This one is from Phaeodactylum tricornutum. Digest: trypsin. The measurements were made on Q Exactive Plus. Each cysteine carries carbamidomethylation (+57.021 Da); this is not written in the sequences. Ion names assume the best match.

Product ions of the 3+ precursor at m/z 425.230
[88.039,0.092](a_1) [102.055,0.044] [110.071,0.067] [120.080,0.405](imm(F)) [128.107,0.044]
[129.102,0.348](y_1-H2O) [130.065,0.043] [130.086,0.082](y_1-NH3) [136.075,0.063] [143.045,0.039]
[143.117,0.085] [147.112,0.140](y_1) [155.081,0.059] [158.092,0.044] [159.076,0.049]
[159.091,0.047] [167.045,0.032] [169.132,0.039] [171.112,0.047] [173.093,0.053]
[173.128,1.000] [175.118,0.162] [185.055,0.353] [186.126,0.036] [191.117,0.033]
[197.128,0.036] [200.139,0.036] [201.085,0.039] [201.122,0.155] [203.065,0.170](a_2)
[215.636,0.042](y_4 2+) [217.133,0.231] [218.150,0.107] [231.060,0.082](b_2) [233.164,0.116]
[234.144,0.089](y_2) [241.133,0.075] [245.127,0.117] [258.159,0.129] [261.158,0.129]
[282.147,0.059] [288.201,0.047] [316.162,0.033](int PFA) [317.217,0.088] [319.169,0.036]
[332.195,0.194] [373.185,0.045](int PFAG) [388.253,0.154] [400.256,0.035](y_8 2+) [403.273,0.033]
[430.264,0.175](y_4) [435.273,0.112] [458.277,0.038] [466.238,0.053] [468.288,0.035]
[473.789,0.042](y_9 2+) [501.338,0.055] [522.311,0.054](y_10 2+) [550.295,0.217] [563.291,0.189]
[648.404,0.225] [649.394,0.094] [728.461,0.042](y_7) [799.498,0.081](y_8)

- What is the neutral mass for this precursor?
  In daltons, 1272.668, from (m/z − 1.00728) × 3.

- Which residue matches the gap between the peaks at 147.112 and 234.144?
  The residue matching the gap of 87.032 is serine (S), residue mass 87.032.

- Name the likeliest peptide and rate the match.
  DDPFAGLKPVSK (99%)
Likely co-fragmented peptide: SIFIAVAK (2+, m/z 424.77): b_2 at 201.122; y_2 at 218.150; y_3 at 317.217; y_4 at 388.253; y_5 at 501.338; y_6 at 648.404